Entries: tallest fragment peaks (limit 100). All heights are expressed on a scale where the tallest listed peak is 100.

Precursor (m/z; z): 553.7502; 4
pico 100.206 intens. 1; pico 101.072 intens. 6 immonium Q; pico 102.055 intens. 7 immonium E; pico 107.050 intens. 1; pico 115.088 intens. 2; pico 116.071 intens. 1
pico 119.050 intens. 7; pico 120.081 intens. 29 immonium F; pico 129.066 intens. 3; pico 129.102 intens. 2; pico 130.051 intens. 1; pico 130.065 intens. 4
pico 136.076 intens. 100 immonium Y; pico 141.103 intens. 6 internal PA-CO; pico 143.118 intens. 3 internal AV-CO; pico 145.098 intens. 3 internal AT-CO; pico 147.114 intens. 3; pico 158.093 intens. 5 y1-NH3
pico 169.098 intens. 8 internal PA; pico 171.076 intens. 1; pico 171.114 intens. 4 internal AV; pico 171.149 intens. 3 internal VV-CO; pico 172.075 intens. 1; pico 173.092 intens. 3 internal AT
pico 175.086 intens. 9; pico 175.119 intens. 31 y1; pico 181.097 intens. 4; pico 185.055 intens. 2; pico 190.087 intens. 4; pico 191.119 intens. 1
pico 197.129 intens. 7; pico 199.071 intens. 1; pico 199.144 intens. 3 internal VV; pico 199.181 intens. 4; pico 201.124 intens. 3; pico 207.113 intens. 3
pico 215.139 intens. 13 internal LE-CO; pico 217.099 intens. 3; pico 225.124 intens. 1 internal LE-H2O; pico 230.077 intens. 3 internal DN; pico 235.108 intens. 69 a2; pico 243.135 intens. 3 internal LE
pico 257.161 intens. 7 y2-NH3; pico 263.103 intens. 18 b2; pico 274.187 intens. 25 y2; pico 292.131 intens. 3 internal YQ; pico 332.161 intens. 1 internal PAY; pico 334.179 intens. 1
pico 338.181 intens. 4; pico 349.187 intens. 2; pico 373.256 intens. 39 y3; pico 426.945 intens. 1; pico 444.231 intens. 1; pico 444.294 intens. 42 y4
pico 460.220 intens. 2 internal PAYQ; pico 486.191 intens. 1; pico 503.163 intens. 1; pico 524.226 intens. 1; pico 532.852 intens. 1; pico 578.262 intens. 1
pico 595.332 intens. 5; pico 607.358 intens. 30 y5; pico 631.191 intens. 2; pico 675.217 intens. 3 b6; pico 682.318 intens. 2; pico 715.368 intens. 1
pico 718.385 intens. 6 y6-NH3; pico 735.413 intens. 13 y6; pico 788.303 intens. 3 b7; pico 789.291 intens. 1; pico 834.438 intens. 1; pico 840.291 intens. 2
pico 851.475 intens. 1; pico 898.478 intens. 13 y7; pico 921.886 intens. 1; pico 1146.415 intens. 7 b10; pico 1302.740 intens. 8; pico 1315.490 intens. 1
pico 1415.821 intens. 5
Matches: {"DFATSELEDNPAYQYAVVR plus an aluminium ion in place of three protons (+23.958 Da), site not determined": "fairly high, 90%"}
Precursor neutral mass: 2210.972 Da

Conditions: The material is from Bacillus subtilis subsp. subtilis str. 168. The digestion used trypsin. MS/MS acquired on Q Exactive.